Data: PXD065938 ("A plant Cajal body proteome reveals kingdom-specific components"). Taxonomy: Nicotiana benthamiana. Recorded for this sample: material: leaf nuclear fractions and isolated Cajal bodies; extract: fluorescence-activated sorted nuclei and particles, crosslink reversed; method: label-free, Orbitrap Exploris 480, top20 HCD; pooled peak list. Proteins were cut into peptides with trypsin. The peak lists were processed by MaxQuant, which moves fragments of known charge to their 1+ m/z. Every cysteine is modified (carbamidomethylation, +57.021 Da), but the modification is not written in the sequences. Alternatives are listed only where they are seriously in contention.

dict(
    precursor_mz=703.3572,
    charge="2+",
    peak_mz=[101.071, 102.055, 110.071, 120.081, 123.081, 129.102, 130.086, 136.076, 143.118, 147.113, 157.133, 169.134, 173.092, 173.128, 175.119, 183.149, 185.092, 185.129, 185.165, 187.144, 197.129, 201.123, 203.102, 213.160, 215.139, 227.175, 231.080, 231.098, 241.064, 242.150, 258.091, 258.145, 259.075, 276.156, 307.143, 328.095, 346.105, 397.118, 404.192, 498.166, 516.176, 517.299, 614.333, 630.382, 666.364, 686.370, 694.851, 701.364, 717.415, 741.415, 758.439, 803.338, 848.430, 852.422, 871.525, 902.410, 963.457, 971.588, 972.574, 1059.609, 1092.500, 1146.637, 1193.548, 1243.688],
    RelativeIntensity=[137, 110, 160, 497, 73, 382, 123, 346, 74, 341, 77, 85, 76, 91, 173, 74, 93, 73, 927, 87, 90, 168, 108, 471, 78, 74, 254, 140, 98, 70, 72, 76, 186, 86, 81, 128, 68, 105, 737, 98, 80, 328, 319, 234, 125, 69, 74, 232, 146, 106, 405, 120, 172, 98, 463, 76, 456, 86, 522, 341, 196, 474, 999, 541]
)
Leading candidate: LVTEDFSPLPCK
How sure: almost certain, 99%
Modified residues: only the fixed ones | Chemical formula: C63H100N14O20S | Matched intensity: 48% | Backbone bonds with an ion: 9 of 11 | Precursor neutral mass: 1404.700 Da | Residues the ladder does not order: L1-V2, P8-L9
Marked peaks:
| m/z | ion |
|---|---|
| 102.055 | imm E |
| 120.081 | imm F |
| 129.102 | y1-H2O |
| 130.086 | y1-NH3 |
| 147.113 | y1 |
| 173.128 | int. VT-CO |
| 185.092 | int. SP |
| 185.165 | a2 |
| 201.123 | int. VT |
| 203.102 | int. TE-CO |
| 213.160 | b2 |
| 231.098 | int. TE |
| 258.091 | int. PC |
| 307.143 | y2 |
| 404.192 | y3 |
| 614.333 | y5 |
| 701.364 | y6 |
| 848.430 | y7 |
| 963.457 | y8 |
| 1092.500 | y9 |
| 1193.548 | y10 |